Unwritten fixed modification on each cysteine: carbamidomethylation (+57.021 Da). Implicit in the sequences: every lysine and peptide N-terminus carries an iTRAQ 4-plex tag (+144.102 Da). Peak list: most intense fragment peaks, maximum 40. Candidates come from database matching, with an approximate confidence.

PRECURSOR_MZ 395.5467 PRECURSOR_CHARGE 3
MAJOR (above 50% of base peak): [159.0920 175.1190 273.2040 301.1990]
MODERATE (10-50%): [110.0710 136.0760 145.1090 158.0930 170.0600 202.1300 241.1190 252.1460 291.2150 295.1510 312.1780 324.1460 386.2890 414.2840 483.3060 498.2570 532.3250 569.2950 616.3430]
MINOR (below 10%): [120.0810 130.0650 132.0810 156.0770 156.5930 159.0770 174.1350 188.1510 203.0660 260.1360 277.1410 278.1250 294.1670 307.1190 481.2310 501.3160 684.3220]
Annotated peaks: {"imm. H": 110.0710, "intact tag": 145.1090, "y_2^2+": 156.5930, "y_1-NH3": 158.0930, "imm. W": 159.0920, "a_1": 174.1350, "y_1": 175.1190, "b_1": 202.1300, "internal SN[Deamidated]": 203.0660, "y_3-NH3^2+": 241.1190, "a_2": 273.2040, "y_2-H2O": 294.1670, "y_2-NH3": 295.1510, "b_2": 301.1990, "y_2": 312.1780, "internal WH": 324.1460, "a_3": 386.2890, "b_3": 414.2840, "y_3-NH3": 481.2310, "b_4-H2O": 483.3060, "y_3": 498.2570, "b_4": 501.3160, "y_4": 569.2950, "b_5": 616.3430, "y_5": 684.3220}
Sequence: GVLSN[Deamidated]AWHR (near certain, 99%)
PTMs: deamidation on N5
Intensity explained: 83%
Cleavages seen: 8 of 8

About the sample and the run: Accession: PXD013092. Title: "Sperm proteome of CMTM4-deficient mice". Taxon: Mus musculus. Pooled sperm proteins reduced with DTT, alkylated with iodoacetamide, trypsin digested overnight, iTRAQ labelled; analysed on a Q Exactive. The sample: material: sperm; itraq mix: Cmtm4 knockout and wild type. Digestion was done with trypsin. Acquisition was done on Q Exactive.